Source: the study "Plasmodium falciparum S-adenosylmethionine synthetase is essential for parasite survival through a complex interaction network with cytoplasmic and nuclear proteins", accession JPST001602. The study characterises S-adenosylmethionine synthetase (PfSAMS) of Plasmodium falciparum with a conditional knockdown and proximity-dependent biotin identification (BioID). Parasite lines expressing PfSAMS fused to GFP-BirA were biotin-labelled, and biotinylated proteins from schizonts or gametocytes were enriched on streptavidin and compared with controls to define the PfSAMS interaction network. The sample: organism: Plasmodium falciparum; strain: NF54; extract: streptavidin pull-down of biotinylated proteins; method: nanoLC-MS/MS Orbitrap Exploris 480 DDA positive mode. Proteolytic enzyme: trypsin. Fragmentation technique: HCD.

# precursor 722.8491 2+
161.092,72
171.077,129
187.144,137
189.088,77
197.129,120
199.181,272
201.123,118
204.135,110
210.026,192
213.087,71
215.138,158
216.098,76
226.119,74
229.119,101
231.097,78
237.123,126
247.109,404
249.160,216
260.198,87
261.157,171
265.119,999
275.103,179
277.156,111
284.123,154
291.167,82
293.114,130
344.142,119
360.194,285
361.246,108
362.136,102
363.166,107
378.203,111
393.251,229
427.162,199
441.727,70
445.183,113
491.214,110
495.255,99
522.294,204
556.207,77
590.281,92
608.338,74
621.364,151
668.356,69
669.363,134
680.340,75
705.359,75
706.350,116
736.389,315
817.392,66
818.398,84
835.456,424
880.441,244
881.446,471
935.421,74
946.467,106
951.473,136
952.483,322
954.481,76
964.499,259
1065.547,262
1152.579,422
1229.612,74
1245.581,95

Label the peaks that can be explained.
y3 (393.251); y4 (522.294); y5 (621.364); y6 (736.389); y7 (835.456); y8 (964.499); y9 (1065.547); y10 (1152.579); b2 (293.114); b2-H2O (275.103); b3-H2O (362.136); a2 (265.119); internal-DVEF (491.214)

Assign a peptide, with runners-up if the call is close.
EYSTEVDVEFVK
How sure: 99%
Likely interfering peptide: LTYIAPDGSYTLK, charge 2, m/z 721.39; its peaks: b2 (215.138); y2 (260.198); y3 (361.246); b3 (378.203); y8 (880.441); y9 (951.473)